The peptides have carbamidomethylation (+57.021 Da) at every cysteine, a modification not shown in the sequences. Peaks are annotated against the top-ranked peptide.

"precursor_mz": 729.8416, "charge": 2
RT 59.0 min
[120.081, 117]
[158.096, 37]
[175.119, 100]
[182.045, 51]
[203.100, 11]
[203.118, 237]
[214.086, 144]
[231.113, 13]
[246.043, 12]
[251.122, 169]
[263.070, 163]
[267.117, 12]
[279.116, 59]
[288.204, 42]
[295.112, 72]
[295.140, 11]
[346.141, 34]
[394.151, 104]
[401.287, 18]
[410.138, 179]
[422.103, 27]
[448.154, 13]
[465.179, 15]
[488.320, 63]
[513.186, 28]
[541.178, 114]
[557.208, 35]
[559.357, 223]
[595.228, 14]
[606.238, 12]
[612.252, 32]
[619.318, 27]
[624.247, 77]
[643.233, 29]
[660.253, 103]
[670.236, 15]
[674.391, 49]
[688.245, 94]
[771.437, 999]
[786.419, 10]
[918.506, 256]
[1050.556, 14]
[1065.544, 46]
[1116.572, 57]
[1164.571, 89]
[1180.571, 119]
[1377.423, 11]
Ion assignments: 120.081 immonium F | 175.119 y1 | 251.122 a2 | 263.070 int(DM[+15.9949]) | 267.117 int(M[+15.9949]F-CO) | 279.116 b2 | 288.204 y2 | 295.112 int(M[+15.9949]F) | 401.287 y3 | 410.138 int(DM[+15.9949]F) | 488.320 y4 | 513.186 a4 | 541.178 b4 | 559.357 y5 | 624.247 b5-CH4SO | 660.253 a5 | 670.236 b5-H2O | 688.245 b5 | 771.437 y7 | 918.506 y8 | 1065.544 y9 | 1116.572 y10-CH4SO | 1180.571 y10
Call: FMDM[+15.9949]FPDASLIR - 85%; alternatively FM[+15.9949]DMFPDASLIR - 10%
Same sequence; the site is what is uncertain.
Molecular formula: C65H99N15O19S2
Calculated monoisotopic mass: 1457.6683 Da
Mass error: +0.2 ppm
Matched intensity: 75%
Backbone bonds with an ion: 9 of 11
Protein: ATP-dependent RNA helicase SUPV3L1, mitochondrial (SUPV3L1, Q8IYB8)
Residues: 645-656
Species: Homo sapiens
Observed mass: 1457.669 Da

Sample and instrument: Species sampled: Homo sapiens. Digestion enzyme: trypsin. How were the ions fragmented? By HCD.